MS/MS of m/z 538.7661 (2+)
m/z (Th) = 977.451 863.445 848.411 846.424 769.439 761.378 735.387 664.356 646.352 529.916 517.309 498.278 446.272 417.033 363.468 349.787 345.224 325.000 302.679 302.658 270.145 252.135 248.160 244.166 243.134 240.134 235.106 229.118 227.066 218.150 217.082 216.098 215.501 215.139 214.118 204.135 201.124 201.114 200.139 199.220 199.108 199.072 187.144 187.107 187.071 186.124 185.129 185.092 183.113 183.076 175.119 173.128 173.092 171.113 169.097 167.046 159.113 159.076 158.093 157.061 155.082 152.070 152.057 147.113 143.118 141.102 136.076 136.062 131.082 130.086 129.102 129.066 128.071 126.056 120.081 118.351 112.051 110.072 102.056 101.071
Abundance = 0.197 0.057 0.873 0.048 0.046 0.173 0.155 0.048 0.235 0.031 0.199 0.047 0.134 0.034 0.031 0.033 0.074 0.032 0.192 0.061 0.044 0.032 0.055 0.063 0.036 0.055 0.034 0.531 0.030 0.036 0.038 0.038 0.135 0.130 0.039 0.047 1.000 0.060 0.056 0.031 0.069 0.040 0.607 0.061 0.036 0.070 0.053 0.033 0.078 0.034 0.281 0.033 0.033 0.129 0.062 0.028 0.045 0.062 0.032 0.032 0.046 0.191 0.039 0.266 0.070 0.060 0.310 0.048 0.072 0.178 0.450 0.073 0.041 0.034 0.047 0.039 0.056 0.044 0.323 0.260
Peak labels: 201.124 a2, 848.411 y8, 229.118 b2, 102.056 immonium E, 175.119 y1, 646.352 y6, 517.309 y5, 977.451 y9, 761.378 y7, 446.272 y4, 345.224 y3, 158.093 y1-NH3
Proposed peptide: VESDEATGLR
Match probability: 99%
Chemical formula: C43H73N13O19
Calculated monoisotopic mass: 1075.5146 Da
Mass error: +2.9 ppm
Share of listed intensity explained: 42%
Cleavages seen: 8 of 9
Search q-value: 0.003
Neutral mass: 1075.518 Da
Order not fixed by the main ion series: G8-L9

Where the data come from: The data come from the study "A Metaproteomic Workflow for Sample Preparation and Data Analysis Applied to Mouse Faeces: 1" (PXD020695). Recorded for this sample: organism: mouse gut metagenome; material: faeces. Digestion: trypsin. Instrument: Q Exactive HF (fragmentation by HCD).